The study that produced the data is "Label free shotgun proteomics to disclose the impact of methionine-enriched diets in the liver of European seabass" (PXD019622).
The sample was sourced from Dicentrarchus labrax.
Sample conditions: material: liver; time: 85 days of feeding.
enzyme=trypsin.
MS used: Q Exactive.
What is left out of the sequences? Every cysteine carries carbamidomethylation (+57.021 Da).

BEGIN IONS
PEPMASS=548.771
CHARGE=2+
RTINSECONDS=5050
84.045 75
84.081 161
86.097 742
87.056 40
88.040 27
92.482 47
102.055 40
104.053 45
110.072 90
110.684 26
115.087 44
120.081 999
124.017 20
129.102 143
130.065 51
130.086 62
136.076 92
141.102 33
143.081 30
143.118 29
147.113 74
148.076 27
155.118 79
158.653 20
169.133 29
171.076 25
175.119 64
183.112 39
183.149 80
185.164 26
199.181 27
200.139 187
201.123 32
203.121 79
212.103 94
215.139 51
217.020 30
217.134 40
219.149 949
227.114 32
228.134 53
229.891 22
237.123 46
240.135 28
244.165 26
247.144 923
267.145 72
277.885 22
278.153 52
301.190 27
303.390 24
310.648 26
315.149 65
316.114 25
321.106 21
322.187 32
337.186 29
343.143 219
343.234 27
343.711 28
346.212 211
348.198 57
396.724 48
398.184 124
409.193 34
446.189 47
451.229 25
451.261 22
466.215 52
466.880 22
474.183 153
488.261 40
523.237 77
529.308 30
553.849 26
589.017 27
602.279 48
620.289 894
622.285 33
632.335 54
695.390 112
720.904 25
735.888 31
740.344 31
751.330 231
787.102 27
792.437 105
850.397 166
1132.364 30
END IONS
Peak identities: 84.081 is imm K-NH3, 104.053 is imm M, 120.081 is imm F, 129.102 is y1-H2O+, 130.086 is y1-NH3+, 147.113 is y1+, 212.103 is internal PGG, 219.149 is a2+, 247.144 is b2+, 278.153 is y2+, 310.648 is y6++, 343.143 is internal MPGG, 346.212 is b3+, 409.193 is y3+, 466.215 is y4+, 474.183 is internal PGGMM, 523.237 is y5+, 620.289 is y6+, 751.330 is y7+, 850.397 is y8+
Top candidate: VFVMPGGMMK [secure]
Mods: none; Monoisotopic mass: 1095.5279 Da; Share of listed intensity explained: 60%; Bond coverage: 8 of 9; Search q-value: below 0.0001; Neutral mass: 1095.527 Da; Stretches of unproven order: V1-F2